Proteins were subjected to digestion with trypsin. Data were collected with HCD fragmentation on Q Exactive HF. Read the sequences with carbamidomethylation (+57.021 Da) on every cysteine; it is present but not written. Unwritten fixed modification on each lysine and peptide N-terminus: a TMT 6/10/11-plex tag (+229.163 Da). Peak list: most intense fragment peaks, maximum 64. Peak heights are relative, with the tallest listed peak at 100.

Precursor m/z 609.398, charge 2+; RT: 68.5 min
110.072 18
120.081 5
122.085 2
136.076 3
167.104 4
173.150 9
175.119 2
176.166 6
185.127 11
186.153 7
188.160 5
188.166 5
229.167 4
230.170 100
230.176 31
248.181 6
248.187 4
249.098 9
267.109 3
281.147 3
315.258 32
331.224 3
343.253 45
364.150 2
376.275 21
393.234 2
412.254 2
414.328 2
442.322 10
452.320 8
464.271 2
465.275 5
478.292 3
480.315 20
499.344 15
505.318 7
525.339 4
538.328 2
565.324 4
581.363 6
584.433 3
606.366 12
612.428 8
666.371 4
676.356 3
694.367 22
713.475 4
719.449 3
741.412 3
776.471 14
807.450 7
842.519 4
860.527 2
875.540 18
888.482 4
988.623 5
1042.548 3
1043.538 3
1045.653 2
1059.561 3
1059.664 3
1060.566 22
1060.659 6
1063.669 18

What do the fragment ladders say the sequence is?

Precursor neutral mass is 1216.781 Da (m/z 609.398, charge state 2+).

y ions read from the C-terminal end; the starting point is water plus a proton (19.018):
y1 376.275: +357.257 = K(+229.16)
y2 505.318: +129.043 = E
y3 606.366: +101.048 = T
y4 719.449: +113.083 = L/I
y5 776.471: +57.022 = G
y6 875.540: +99.069 = V
The last y ion falls 342.25 short of MH+, which corresponds to L/I with the terminal +229.16

b series, read from the N-terminus, starting from a proton (1.007):
b1 343.253: +342.246 = L/I with the terminal +229.16
b2 442.322: +99.069 = V
b3 499.344: +57.022 = G
b4 612.428: +113.084 = L/I
b5 713.475: +101.047 = T
b6 842.519: +129.044 = E
From the end of the b ladder to the whole peptide (MH+, less water): 357.26 = K(+229.16)

The matched peptide reads IVGLTEK and has a calculated mass of 1216.780 Da. The mass differences alone cannot distinguish L from I.

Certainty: 0.95
Fragment annotation: 230.170 cleaved tag; 315.258 a1; 343.253 b1; 376.275 y1; 414.328 a2; 442.322 b2; 499.344 b3; 505.318 y2; 584.433 a4; 606.366 y3; 612.428 b4; 713.475 b5; 719.449 y4; 776.471 y5; 842.519 b6; 875.540 y6